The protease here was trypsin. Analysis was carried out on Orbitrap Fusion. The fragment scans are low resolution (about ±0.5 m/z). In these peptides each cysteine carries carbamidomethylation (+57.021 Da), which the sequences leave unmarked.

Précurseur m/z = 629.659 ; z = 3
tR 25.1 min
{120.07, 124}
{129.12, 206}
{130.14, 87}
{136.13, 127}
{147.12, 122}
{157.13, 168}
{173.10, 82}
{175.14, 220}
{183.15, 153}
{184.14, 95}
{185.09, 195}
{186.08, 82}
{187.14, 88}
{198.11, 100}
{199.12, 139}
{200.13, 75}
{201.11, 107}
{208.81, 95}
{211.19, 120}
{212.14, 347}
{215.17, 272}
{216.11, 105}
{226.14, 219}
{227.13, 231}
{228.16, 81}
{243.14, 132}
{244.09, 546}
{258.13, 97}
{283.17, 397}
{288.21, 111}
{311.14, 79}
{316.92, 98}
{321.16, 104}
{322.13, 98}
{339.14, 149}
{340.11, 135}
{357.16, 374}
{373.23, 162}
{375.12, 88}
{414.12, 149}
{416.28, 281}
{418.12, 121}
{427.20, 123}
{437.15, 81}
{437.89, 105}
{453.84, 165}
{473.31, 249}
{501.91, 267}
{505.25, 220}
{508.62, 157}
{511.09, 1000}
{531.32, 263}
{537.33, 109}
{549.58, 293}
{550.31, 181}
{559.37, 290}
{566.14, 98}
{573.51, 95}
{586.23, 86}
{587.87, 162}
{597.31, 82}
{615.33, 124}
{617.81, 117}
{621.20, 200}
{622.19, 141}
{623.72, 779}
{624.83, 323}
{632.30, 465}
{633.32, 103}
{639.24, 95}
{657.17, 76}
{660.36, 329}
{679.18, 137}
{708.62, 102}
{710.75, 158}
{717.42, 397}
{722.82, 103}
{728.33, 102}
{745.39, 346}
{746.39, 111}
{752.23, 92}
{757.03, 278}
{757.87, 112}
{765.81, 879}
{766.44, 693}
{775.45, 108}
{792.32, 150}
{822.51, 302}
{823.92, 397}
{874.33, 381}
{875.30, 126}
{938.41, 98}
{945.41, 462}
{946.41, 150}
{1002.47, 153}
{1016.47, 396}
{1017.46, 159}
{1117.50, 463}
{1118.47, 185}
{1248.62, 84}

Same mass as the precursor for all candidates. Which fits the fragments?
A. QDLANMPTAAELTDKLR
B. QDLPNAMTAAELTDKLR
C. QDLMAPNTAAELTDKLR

Answer: B

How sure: 0.99
Identified fragments: 175.14 y1, 244.09 b2, 288.21 y2, 311.14 b6-18(2+), 339.14 b3-18, 357.16 b3, 373.23 y6(2+) or y10(3+), 416.28 y3, 437.15 b4-17, 437.89 y7(2+), 473.31 y8(2+), 511.09 y14(3+), 531.32 y4, 559.37 y10(2+), 615.33 y5-17, 621.20 b6-18, 623.72 precursor-18(3+), 632.30 y5, 633.32 y5+i, 639.24 b6, 660.36 y12(2+), 717.42 y13(2+), 728.33 y6-17, 745.39 y6, 746.39 y6+i, 752.23 b7-18, 765.81 y14(2+), 822.51 y15(2+), 874.33 y7, 875.30 y7+i, 945.41 y8, 946.41 y8+i, 1016.47 y9, 1017.46 y9+i, 1117.50 y10, 1118.47 y10+i, 1248.62 y11